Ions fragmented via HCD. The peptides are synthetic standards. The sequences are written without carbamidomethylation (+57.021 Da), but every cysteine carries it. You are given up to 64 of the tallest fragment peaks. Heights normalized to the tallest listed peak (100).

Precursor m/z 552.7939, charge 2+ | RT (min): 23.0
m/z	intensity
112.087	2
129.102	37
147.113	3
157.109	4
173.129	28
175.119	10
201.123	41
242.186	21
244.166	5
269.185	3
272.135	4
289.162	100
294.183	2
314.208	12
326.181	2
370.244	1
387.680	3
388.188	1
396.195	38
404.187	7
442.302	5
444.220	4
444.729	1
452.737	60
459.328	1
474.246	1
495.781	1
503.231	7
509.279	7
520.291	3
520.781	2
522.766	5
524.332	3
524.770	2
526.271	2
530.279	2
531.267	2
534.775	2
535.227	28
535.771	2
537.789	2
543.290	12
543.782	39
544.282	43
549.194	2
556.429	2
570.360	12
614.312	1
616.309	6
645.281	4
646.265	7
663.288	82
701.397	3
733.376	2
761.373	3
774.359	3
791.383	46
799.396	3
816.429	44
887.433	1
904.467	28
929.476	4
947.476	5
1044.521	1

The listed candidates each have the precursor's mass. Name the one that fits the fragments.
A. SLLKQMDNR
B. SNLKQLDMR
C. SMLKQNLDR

Option: A; peptide: SLLKQMDNR. Series b and y, matched ions: 16 for A, 2 for B and 2 for C.

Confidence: high
Peak labels:
112.087	Imm-R-NH3
157.109	y1-H2O
173.129	a2
175.119	y1
201.123	b2
242.186	int. LK
272.135	y2-NH3
289.162	y2
314.208	b3
370.244	int. LKQ
387.680	y6-NH3(2+)
396.195	y6(2+)
404.187	y3
442.302	b4
444.220	y7-NH3(2+)
452.737	y7(2+)
503.231	int. KQMD
509.279	y8(2+)
535.227	y4
544.282	p-NH3(2+)
570.360	b5
645.281	y5-H2O
646.265	y5-NH3
663.288	y5
701.397	b6
774.359	y6-NH3
791.383	y6
799.396	b7-NH3
816.429	b7
887.433	y7-NH3
904.467	y7